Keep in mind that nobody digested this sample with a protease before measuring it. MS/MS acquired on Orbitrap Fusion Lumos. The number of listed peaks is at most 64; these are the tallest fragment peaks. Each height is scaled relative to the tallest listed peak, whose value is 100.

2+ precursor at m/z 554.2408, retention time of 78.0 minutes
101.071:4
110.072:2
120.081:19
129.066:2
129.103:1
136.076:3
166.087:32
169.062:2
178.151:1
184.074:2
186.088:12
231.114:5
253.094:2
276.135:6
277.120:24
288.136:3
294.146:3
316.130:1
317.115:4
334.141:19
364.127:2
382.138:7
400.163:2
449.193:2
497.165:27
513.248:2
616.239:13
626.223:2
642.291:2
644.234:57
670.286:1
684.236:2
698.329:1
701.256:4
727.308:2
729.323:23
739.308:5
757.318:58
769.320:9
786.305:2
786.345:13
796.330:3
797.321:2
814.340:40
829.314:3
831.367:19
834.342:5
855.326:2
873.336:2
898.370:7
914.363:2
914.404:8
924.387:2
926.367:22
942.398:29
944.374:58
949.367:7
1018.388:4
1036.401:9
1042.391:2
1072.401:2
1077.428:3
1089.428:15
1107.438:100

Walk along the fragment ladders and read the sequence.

The neutral mass calculated from the precursor m/z 554.2408 and charge 2+ is 1106.467 Da.

Series: b; read from: N-terminus; start: a proton (1.007):
b 382.138: +381.131 = a gap (residues unknown)
b 497.165: +115.027 = D
b 644.234: +147.069 = F
b 757.318: +113.084 = L/I
b 814.340: +57.022 = G
b 942.398: +128.058 = Q
What is left from the last b ion to MH+ less water: 147.07 = F

From these steps alone: (381.131 Da)DFLGQF. Each L may be isoleucine.

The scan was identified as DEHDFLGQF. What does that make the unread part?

- DEH: calculated 381.128, observed 381.131
Total: 1106.467 Da calculated, 1106.467 Da from the precursor.

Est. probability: 0.99
Fragment assignments:
101.071,immonium Q
110.072,immonium H
120.081,immonium F
166.087,y1
186.088,GQ internal
253.094,HD internal
276.135,y2-H2O
277.120,y2-NH3
294.146,y2
334.141,y3-NH3
364.127,b3-H2O
382.138,b3
400.163,HDF internal
497.165,b4
513.248,HDFL internal
616.239,a5
626.223,b5-H2O
644.234,b5
729.323,a6
739.308,b6-H2O
757.318,b6
786.345,a7
796.330,b7-H2O
814.340,b7
914.404,a8
924.387,b8-H2O
942.398,b8